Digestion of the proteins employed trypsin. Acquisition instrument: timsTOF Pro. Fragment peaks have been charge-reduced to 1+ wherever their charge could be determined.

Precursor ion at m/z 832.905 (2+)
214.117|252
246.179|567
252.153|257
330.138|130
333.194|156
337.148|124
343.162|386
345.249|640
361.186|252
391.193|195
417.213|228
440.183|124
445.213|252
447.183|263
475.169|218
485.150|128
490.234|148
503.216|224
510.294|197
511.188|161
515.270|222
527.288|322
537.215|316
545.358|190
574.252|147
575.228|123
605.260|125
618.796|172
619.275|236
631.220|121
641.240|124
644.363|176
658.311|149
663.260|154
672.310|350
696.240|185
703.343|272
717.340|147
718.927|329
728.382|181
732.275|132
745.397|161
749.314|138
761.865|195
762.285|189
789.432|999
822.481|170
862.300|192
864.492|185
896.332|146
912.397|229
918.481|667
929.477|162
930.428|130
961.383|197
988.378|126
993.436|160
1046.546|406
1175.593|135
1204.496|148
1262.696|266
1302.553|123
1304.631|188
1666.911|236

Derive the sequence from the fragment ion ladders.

The precursor has m/z 832.905 and charge 2+, which gives a neutral mass of 1663.795 Da.

Beginning at water plus a proton (19.018), read the y ions from the C-terminus:
y2 246.179: +227.161 = possibly K + V (order not shown)
y3 345.249: +99.070 = V
y5 545.358: +200.109 = possibly L/I + S, or T + V (order not shown)
y7 789.432: +244.074 = possibly D + E, or M(+15.99) + P (order not shown)
y8 918.481: +129.049 = E
y9 1046.546: +128.065 = Q
y10 1175.593: +129.047 = E
y11 1304.631: +129.038 = E
From the final y ion to the full peptide (MH+): 360.17 = a gap of unknown composition

Beginning at a proton (1.007), read the b ions from the N-terminus:
b? 214.117: +213.110 = possibly G + R, or N + V (order not shown)
b? 361.186: +147.069 = F
b? 490.234: +129.048 = E
b? 619.275: +129.041 = E

Result: <213.110>FEEQE<244.074><200.109>V<227.161>, incomplete where a mass is shown.

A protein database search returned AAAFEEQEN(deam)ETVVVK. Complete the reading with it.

213.110 Da is AAA, whose residues add up to 213.111.
244.074 Da is N(deam)E, whose residues add up to 244.070.
200.109 Da is TV, whose residues add up to 200.116.
227.161 Da is VK, whose residues add up to 227.163.
Its calculated mass is 1663.794 Da, and the precursor gives 1663.795.

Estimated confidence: 95%
Fragment annotation: 214.12 b3; 246.18 y2; 333.19 a4; 345.25 y3; 361.19 b4; 475.17 int EN(deam)ET; 490.23 b5; 545.36 y5; 619.28 b6; 717.34 y12-H2O++; 761.87 y13++; 789.43 y7; 918.48 y8; 1046.55 y9; 1175.59 y10; 1302.55 b12-H2O; 1304.63 y11